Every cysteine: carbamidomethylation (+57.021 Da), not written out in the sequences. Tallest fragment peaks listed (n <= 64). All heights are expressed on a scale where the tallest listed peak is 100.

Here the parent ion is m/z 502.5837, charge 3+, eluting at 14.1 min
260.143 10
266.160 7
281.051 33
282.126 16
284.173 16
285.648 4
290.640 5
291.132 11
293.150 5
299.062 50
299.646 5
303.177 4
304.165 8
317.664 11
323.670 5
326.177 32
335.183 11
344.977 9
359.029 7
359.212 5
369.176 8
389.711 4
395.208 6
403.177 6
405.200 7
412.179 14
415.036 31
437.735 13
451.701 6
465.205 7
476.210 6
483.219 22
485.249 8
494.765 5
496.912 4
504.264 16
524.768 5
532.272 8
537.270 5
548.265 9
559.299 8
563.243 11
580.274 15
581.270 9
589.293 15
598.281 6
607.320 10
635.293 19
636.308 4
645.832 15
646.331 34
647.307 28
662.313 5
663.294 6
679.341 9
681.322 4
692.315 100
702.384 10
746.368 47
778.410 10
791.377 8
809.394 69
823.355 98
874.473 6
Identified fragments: 284.173 [y2 +HK], 559.299 [y4 +FQ], 646.331 [y5 +S], 323.670 [y5^2], 809.394 [y6 +Y], 405.200 [y6^2], 598.281 [b5], 299.646 [b5^2], 266.160 [y2-18], 395.208 [y3-17], 791.377 [y6-18], 369.176 [b3-18], 483.219 [b4-18], 580.274 [b5-18], 290.640 [b5-18^2], 291.132 [b5-17^2], 679.341 [b6-18], 496.912 [precursor-17^3]
Proposed peptide: EEKNPVYSFQHK, 90%
Calculated mass: 1504.7310 Da | Intensity explained: 25% | Protein match: D-alanine-D-alanine ligase family protein (MXAN_4097, Q1D4Z8) | Protein positions: 566-577 | Taxon: Myxococcus xanthus | Measured neutral mass: 1504.729 Da

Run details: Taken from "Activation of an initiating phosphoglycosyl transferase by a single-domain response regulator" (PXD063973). Source organism: Myxococcus xanthus DK 1622. Conditions of this sample: strain: DK1622 background; material: cells. Proteolysis was carried out with trypsin. The instrument was Orbitrap Exploris 480, and the fragmentation method was HCD.